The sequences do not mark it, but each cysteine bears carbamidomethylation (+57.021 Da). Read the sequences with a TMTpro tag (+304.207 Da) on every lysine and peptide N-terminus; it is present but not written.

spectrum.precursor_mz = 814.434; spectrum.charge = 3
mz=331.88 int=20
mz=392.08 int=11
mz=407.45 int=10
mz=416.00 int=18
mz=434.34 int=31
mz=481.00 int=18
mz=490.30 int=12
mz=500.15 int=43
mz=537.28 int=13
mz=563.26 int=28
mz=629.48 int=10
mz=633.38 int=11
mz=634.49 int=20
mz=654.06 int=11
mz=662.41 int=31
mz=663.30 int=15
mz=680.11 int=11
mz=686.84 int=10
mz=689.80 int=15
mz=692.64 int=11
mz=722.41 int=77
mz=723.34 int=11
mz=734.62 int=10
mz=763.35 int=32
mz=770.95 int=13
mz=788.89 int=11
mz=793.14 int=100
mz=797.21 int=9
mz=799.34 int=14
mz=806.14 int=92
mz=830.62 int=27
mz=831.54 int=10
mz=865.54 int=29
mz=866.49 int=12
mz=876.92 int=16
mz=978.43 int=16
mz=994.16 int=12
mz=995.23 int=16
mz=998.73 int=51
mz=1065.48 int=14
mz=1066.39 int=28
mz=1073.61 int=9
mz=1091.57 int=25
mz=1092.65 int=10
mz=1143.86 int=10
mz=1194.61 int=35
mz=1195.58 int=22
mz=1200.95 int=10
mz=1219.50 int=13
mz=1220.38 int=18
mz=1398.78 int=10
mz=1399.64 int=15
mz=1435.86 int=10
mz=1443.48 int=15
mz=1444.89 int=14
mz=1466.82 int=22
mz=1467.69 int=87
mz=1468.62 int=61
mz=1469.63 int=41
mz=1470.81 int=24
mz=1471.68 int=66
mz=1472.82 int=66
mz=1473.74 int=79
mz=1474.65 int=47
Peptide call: DAAAGPDVGAAGDAPAPAPNK, high
Molecular formula: C93[13C]14H171N25[15N]4O35
Monoisotopic mass: 2440.2843 Da
Intensity explained: 21%
Cleavages seen: 8 of 20
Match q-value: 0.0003
Residues the ladder does not order: D1-A4, P6-G9, A10-G12, P15-A16, P17-A18, P19-K21
Labelled peaks: y3^2+ 331.88, y5^2+ 416.00, y7^2+ 500.15, b12^2+ 629.48, b4 633.38, y3 662.41, y3 isotope 663.30, b13^2+ 686.84, y12^2+ 692.64, b14^2+ 722.41, y5 830.62, y5 isotope 831.54, y16^2+ 876.92, y7 998.73

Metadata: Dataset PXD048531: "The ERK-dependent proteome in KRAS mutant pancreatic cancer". The biological source of the sample is Homo sapiens. Conditions of this sample: material: cultured cells; health: pancreatic ductal adenocarcinoma (KRAS mutant); extract: total peptides (global proteome); multiplexed conditions: SCH772984 1 uM vs vehicle (DMSO), 1 h and 24 h; fraction: 8. Enzyme used for proteolysis: trypsin. Precursors were fragmented using CID; instrument: Orbitrap Fusion Lumos. Fragments were measured at unit resolution, so match them within 0.5 m/z.